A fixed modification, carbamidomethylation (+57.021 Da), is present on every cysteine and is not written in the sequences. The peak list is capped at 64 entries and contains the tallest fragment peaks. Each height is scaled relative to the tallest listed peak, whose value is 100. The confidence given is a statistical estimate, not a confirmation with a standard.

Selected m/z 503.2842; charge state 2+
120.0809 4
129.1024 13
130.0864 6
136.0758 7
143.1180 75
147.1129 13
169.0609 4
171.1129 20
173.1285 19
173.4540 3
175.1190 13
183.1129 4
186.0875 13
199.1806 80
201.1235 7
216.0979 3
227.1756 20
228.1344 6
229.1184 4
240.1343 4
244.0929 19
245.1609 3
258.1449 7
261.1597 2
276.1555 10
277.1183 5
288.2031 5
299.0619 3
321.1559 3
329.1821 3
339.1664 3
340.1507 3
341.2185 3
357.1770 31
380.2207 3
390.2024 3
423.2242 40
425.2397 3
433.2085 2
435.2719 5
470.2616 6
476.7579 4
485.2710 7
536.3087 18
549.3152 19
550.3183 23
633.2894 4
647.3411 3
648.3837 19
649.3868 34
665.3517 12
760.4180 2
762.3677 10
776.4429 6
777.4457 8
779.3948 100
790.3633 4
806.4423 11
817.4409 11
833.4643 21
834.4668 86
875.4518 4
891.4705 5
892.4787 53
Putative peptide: ILNEIFEK, probability 0.99
Modifications: none; Formula: C47H76N10O14; Calculated monoisotopic mass: 1004.5542 Da; Precursor error: -0.4 ppm; Matched intensity: 50%; Bond coverage: 7 of 7; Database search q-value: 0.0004; Species: Sulfurospirillum multivorans; Order not shown by the fragments: none
Fragment ions: 147.1129 [y1], 276.1555 [y2], 423.2242 [y3], 536.3087 [y4], 665.3517 [y5], 779.3948 [y6], 390.2024 [y6(2+)], 892.4787 [y7], 227.1756 [b2], 341.2185 [b3], 470.2616 [b4], 129.1024 [y1-H2O], 130.0864 [y1-NH3], 258.1449 [y2-H2O], 647.3411 [y5-H2O], 762.3677 [y6-NH3], 875.4518 [y7-NH3], 199.1806 [a2], 216.0979 [int. NE-CO], 228.1344 [int. LN], 244.0929 [int. NE], 261.1597 [int. IF], 277.1183 [int. FE], 339.1664 [int. LNE-H2O], 357.1770 [int. LNE], 120.0809 [immonium F]

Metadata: The study covers Sulfurospirillum multivorans and Sulfurospirillum cavolei NBRC 109482. Sample details: material: cells; extract: crude extract, short SDS gel cleanup. Protease: trypsin. Data were collected with HCD fragmentation on Orbitrap Fusion.